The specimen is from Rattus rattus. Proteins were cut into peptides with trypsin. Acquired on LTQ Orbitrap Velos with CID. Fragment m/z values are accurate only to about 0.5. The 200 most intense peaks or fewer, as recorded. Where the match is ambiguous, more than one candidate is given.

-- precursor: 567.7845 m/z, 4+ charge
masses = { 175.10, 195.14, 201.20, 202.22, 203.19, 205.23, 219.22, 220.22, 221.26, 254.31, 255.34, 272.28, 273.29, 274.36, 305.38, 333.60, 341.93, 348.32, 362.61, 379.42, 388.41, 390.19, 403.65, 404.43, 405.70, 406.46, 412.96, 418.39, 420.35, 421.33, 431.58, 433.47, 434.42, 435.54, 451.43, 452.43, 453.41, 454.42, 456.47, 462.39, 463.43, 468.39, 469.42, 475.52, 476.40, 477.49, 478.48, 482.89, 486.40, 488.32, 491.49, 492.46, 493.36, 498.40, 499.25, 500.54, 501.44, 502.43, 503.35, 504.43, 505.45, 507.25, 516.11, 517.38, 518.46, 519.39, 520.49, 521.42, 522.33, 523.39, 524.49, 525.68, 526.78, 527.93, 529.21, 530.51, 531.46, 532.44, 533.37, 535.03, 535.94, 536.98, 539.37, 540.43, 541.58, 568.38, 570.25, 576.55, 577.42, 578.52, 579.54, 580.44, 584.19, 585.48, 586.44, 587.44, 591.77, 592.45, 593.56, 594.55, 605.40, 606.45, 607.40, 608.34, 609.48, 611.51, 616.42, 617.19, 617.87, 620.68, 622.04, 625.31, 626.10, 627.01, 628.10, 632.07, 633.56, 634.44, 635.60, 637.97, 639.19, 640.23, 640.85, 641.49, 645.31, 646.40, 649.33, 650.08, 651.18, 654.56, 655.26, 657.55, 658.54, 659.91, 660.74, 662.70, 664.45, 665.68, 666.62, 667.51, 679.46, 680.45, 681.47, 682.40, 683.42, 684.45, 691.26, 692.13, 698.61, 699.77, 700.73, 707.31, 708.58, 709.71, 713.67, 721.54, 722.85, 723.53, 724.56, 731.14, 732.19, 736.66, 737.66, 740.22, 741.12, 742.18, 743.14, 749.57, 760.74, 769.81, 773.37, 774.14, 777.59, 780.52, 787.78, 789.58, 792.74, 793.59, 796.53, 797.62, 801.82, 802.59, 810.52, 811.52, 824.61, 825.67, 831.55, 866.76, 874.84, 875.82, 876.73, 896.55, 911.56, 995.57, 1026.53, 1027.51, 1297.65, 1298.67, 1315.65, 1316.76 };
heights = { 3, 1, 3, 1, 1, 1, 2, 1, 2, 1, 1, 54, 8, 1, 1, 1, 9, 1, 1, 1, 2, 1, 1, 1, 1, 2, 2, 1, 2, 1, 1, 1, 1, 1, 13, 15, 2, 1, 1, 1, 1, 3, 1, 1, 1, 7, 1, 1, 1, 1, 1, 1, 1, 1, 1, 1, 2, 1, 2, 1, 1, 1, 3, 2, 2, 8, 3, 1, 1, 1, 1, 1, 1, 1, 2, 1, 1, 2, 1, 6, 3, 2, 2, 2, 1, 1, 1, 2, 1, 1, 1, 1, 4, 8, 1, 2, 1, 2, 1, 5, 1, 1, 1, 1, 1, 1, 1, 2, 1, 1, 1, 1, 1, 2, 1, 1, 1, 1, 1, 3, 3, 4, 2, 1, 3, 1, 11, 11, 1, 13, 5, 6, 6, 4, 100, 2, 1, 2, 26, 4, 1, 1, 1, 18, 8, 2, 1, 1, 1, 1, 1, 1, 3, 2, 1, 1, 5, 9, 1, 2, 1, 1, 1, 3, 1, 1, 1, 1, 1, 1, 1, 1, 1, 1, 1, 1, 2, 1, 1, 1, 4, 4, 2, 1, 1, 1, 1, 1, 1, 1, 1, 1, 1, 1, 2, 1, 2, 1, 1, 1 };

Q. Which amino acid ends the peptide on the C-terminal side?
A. R (arginine).

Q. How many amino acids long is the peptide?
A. Peptide length = 17 residues.

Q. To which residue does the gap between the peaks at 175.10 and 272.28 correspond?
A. They sit 97.18 apart, and that matches proline (P) (residue mass 97.05).

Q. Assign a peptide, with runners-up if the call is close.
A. [iTRAQ8plex]-TLFGTM[Oxidation]DTQPPRSEDPR
Confidence: very strong, 99%

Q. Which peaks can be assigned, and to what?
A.
ion	m/z
y2	272.28
b3	666.62
y11 2+ or b9-H2O 2+	649.33
b4	723.53
b2	519.39
y8 2+	477.49
y12 2+	722.85
b8 2+	594.55
y15 3+	584.19
b3 M+1	667.51
y8-H2O 2+	468.39
b2 M+1	520.49
y1	175.10
b4 M+1	724.56